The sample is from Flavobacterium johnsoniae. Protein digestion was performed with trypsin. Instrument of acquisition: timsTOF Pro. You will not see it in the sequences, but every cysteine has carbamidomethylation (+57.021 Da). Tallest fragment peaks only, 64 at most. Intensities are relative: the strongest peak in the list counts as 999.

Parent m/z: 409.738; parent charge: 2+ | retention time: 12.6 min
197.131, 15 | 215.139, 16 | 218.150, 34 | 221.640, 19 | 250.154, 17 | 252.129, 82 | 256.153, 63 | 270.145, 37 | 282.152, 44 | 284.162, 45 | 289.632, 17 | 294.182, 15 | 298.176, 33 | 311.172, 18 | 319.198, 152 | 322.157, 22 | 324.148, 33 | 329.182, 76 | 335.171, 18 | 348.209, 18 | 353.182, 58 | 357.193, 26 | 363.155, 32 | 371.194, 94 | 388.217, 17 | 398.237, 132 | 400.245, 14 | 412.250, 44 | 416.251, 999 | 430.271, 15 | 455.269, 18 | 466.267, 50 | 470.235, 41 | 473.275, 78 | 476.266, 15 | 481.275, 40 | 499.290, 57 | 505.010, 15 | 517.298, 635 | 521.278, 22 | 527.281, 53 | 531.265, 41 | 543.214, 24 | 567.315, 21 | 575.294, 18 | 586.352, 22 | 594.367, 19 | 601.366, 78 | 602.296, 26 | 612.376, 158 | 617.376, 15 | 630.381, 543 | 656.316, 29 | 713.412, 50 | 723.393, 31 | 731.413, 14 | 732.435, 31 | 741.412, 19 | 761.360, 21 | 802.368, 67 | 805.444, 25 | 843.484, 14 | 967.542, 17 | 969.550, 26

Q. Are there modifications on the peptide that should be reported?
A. Nope.

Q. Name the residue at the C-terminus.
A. Lysine, symbol K.

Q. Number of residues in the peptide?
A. Residue count: 8.

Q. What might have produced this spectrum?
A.
#1 STLTPTAK | 99%

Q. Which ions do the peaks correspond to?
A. 218.150 = y2, 319.198 = y3, 416.251 = y4, 517.298 = y5, 630.381 = y6, 398.237 = y4-H2O, 499.290 = y5-H2O, 612.376 = y6-H2O, 284.162 = b3-H2O, 215.139 = int(TL), 270.145 = int(PTA), 371.194 = int(TPTA)

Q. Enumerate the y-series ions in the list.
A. y2, y3, y4, y5 and y6.

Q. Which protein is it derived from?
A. Outer membrane protein OmpA (SAMN05444388_103241, A0A1M5KWV7), residues 120 to 127.

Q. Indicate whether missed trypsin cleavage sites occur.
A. No site was missed.